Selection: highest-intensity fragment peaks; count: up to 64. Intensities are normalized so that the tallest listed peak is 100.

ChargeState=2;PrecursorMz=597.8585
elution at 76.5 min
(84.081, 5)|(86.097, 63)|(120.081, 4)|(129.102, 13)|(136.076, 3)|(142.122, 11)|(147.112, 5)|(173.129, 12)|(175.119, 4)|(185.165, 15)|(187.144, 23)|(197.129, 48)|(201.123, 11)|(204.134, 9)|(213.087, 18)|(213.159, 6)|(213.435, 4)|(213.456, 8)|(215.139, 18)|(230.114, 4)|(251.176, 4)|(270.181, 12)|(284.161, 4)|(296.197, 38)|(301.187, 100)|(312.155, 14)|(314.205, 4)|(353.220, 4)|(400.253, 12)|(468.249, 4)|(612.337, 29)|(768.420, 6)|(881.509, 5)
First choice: ITVIGVPDVPGK
Estimated confidence: confident, 99%
Mods: none; Elemental formula: C55H95N13O16; Monoisotopic mass: 1193.7020 Da; Precursor mass error: +0.4 ppm; Share of listed intensity explained: 90%; Measured neutral mass: 1193.702 Da
Fragment matches: 147.112 -> y1 | 204.134 -> y2 | 301.187 -> y3 | 400.253 -> y4 | 612.337 -> y6 | 768.420 -> y8 | 881.509 -> y9 | 215.139 -> b2 | 314.205 -> b3 | 129.102 -> y1-H2O | 284.161 -> y3-NH3 | 197.129 -> b2-H2O | 296.197 -> b3-H2O | 187.144 -> a2 | 173.129 -> int TV-CO | 185.165 -> int VI-CO | 201.123 -> int TV | 213.087 -> int PD | 213.159 -> int VI | 270.181 -> int VIG | 312.155 -> int VPD | 84.081 -> Imm-K-NH3 | 86.097 -> Imm-L/I

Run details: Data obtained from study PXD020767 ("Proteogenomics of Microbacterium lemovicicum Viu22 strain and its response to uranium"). Sample organism: Microbacterium sp. LEw-1055. Recorded for this sample: strain: Viu22. Enzymatic digestion was performed using trypsin. The instrument in this experiment was Q Exactive HF.